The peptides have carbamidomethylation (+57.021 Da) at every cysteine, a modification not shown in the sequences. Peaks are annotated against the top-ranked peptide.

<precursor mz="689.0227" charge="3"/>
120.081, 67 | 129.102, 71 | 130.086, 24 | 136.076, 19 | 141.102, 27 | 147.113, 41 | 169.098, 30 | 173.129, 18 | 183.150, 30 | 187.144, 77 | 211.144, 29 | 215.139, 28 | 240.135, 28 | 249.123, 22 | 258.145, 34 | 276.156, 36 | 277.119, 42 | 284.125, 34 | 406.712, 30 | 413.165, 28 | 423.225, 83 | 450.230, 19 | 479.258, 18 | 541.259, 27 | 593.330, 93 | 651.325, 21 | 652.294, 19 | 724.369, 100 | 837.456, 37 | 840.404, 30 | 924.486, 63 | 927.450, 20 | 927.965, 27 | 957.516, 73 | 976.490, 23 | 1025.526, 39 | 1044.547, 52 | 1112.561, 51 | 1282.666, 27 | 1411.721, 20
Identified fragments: 724.37 is y6, 593.33 is y5, 423.23 is y3, 129.10 is y1-18, 120.08 is imm. F, 924.49 is y8, 1112.56 is y10, 277.12 is internal-FE, 147.11 is y1, 1025.53 is y9, 837.46 is y7, 276.16 is y2, 284.13 is internal-PAD, 258.15 is y2-18, 169.10 is internal-PA, 183.15 is a2, 840.40 is b8, 211.14 is b2, 413.17 is internal-PADE, 141.10 is internal-PA-28, 1282.67 is y12, 927.97 is y17^2, 541.26 is internal-PADEK, 130.09 is y1-17, 976.49 is y18^2, 249.12 is internal-FE-28, 651.33 is y18^3, 1411.72 is y13
Possible peptides:
1. IPADEKEGLSTSLMGIFEK (confidence 0.99)
Molecular formula: C91H149N21O31S; Theoretical neutral mass: 2064.0449 Da; Precursor error: +0.7 ppm; Explained intensity: 74%; Bonds covered: 14 of 18; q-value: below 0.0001; Protein match: Rab GDP dissociation inhibitor (DPMN_121140, A0A9D4GSZ6); Location: 119-137; Order not shown by the fragments: A3-K6, G15-I16

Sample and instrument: Taxon: Dreissena rostriformis bugensis. The sample: material: digestive gland. Cleaved with trypsin. Instrument of acquisition: Q Exactive HF-X.